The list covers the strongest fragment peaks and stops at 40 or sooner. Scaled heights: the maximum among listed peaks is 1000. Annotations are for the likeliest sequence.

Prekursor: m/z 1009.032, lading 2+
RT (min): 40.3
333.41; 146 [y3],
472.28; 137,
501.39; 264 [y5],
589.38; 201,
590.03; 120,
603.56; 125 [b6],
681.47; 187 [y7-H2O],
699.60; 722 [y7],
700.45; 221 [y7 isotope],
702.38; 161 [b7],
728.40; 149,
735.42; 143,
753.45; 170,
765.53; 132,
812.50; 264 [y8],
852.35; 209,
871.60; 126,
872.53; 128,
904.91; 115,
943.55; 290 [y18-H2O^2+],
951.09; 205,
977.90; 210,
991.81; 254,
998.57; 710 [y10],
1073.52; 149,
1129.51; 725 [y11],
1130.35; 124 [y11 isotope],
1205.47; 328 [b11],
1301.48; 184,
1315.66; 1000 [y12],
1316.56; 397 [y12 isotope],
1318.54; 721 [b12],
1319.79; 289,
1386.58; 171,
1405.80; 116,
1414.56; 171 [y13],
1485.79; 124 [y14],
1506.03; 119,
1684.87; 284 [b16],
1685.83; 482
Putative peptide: LPASYAVWMGELPTPASVK [99%]
PTMs: none; Calculated mass: 2016.0390 Da; Intensity explained: 65%; Bond coverage: 9 of 18; Taxon: Trypanosoma brucei; Neutral mass: 2016.049 Da; Order not shown by the fragments: L1-Y5, G10-E11, P13-T14, P15-A16, S17-K19

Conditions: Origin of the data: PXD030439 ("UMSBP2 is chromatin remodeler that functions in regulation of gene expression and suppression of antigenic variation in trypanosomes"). Origin (species): Trypanosoma brucei. Sample conditions: material: cell lysate; treatment: affinity pull-down with TbUMSBP2 bait; extract: high-salt eluate, SDS-PAGE gel band, tryptic digest. The digest was prepared with trypsin. Spectra were recorded on LTQ Orbitrap using CID fragmentation. Fragment m/z values are accurate only to about 0.5.